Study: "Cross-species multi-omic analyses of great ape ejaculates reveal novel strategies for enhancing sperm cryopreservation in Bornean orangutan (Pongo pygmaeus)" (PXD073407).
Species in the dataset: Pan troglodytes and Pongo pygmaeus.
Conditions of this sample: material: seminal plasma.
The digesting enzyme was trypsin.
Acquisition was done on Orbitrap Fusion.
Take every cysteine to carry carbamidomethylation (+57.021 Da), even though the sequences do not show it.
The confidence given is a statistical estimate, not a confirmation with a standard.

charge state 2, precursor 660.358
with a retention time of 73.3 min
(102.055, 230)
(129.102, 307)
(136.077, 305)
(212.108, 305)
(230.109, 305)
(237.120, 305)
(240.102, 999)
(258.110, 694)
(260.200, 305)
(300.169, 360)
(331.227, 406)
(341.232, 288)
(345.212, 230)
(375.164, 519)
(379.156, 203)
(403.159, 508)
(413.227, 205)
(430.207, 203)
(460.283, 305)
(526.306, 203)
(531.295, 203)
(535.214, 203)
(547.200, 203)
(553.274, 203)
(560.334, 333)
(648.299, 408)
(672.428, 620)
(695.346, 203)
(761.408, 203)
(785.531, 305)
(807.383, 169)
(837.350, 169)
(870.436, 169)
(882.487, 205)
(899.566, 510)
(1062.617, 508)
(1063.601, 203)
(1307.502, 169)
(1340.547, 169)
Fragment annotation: 260.200 (y2), 460.283 (y4), 672.428 (y6), 899.566 (y8), 1062.617 (y9), 258.110 (b3), 535.214 (b5), 648.299 (b6), 129.102 (y1-H2O), 240.102 (b3-H2O), 403.159 (b4-H2O), 230.109 (a3), 102.055 (imm E), 136.077 (imm Y)
Top candidate: [+27.9949]-GATYNIIVEALK
Conf.: likely, 80%
Lower-ranked matches: GAT[+27.9949]YNIIVEALK - long shot, 10%
Same sequence; the site is what is uncertain.
Neutral mass: 1318.701 Da